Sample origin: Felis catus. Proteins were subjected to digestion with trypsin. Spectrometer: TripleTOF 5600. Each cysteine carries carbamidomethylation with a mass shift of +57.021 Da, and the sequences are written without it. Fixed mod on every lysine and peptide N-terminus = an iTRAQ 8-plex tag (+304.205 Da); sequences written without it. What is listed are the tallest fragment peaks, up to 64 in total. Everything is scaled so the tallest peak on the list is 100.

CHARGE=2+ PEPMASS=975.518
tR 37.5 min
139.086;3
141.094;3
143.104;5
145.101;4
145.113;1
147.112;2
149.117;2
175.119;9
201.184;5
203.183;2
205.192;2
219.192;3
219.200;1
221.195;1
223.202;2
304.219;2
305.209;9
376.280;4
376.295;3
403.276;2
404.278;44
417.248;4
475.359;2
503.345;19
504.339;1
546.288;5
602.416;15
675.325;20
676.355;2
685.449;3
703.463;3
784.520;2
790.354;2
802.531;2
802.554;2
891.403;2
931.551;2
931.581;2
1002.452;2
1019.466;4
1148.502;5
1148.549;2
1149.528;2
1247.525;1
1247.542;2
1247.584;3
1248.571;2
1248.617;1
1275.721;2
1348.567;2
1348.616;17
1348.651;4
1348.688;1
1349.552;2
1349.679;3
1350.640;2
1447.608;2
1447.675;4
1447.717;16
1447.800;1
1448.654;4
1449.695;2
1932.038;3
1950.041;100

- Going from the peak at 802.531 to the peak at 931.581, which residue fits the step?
  Spacing 129.050 -> glutamate (E), residue mass 129.043.

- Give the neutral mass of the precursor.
  M = (m/z − 1.00728) × 2 = 1949.021 Da.

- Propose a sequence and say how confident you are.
  VVVTVEQTDEELER
Estimated probability: 99%

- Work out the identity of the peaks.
  - b1, 404.278
- y5, 675.325
- b2, 503.345
- y11, 1348.616
- b3, 602.416
- y1, 175.119
- cleaved tag, 305.209
- y9, 1148.502
- y4, 546.288
- y12, 1447.675
- y3, 417.248
- a1, 376.280
- y8, 1019.466
- b4-H2O, 685.449
- b4, 703.463
- y10, 1247.584
- b5, 802.531
- a2, 475.359
- b6, 931.581
- b5-H2O, 784.520
- y7, 891.403
- b9, 1275.721
- y6, 790.354
- y8-NH3, 1002.452

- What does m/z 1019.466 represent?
  The peak at m/z 1019.466 is the ion y8, which here means the last 8 residues (QTDEELER), charge 1+.

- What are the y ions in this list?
  y1, y3, y4, y5, y6, y7, y8, y9, y10, y11 and y12.

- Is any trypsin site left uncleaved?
  Missed cleavages: none.

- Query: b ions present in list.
  b1, b2, b3, b4, b5, b6 and b9.